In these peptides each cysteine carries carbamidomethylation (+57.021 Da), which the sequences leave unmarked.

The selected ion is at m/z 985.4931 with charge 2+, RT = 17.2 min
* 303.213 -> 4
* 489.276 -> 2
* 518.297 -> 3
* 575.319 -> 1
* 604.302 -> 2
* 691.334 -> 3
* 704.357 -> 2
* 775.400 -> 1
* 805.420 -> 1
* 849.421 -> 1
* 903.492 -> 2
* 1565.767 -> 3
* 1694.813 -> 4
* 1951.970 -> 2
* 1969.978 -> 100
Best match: FKELGEAYEVLSDADKR (very strong, 99%)
Mods: none
Molecular formula: C87H136N22O30
Monoisotopic mass: 1968.9793 Da
Precursor mass error: -3.9 ppm
Cleavages seen: 11 of 16
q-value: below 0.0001
Residues the ladder does not order: F1-K2, Y8-E9, V10-L11, A14-D15, K16-R17
Explained peaks: 303.213 y2; 489.276 y4; 518.297 b4; 575.319 b5; 604.302 y5; 691.334 y6; 704.357 b6; 775.400 b7; 903.492 y8; 1565.767 y14; 1694.813 y15; 1969.978 precursor

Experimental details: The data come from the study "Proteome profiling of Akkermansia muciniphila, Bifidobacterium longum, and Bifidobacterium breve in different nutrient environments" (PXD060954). The biological material was derived from Akkermansia muciniphila ATCC BAA-835. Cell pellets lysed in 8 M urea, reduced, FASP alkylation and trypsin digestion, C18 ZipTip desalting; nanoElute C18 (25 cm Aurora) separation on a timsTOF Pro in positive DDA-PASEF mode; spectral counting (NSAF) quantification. Conditions of this sample: strain: ATCC BAA-835; treatment: monoculture; medium: BHI base medium; material: cell pellet; time: 24 h. The proteins were cleaved with trypsin. Measurements were performed with timsTOF Pro as the instrument.